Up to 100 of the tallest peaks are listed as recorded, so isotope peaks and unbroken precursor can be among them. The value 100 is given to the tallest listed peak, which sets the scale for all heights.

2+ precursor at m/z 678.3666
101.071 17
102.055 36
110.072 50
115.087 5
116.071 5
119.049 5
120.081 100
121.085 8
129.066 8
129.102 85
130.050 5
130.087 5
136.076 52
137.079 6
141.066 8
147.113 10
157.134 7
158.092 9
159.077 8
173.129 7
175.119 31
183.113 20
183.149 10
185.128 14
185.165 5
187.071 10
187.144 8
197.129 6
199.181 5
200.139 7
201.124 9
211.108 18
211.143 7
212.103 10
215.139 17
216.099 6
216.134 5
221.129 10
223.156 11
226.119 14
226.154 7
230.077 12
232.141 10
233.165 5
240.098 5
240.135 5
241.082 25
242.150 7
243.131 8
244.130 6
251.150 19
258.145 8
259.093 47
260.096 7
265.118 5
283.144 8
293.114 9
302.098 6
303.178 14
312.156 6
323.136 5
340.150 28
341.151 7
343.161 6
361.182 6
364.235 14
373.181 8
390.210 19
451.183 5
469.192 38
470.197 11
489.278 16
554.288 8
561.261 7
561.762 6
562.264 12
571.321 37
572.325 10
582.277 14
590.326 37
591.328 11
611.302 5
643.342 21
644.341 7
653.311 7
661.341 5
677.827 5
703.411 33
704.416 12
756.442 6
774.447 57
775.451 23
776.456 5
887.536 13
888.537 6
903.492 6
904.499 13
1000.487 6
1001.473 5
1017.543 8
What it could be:
1. [-17.0265]-QVEEIALTVSQR - 99%
Formula: C58H98N16O21
Monoisotopic mass: 1354.7092 Da
Error: +6.9 ppm
Matched intensity: 35%
Protein: deoxyribose-phosphate aldolase (Dera, Q7K209)
Location: 30-41
Organism: Drosophila melanogaster
Measured neutral mass: 1354.719 Da
Stretches of unproven order: Q1-V2
Peaks accounted for:
  774.45 y7
  469.19 b4
  590.33 y5
  102.06 imm E
  703.41 y6
  175.12 y1
  340.15 b3
  775.45 y7+i
  183.11 a2
  390.21 y3
  211.11 b2
  101.07 imm Q
  489.28 y4
  303.18 y2
  582.28 b5
  887.54 y8
  704.42 y6+i
  470.20 b4+i
  591.33 y5+i
  158.09 y1-NH3
  373.18 y3-NH3
  341.15 b3+i
  653.31 b6
  888.54 y8+i
  312.16 a3
  756.44 y7-H2O
  776.46 y7+2i
  451.18 b4-H2O

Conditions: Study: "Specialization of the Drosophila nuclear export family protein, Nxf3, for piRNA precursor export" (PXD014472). In terms of species, the sample is from Drosophila melanogaster. The study asks how piRNA precursors from dual-strand clusters in Drosophila ovaries are exported from the nucleus, and identifies Bootlegger and Nxf3 as required factors. Nxf3 was immunoprecipitated from wild-type ovaries and its co-purifying proteins were identified by mass spectrometry. Conditions of this sample: strain: w1118; material: ovary; genotype: wild type (control); time: 3-5 days old; treatment: Nxf3 immunoprecipitation; extract: anti-Nxf3 immunoprecipitate, on-bead trypsin digest. For digestion, trypsin was used. The measurements used Q Exactive HF as the mass spectrometer and HCD for fragmentation.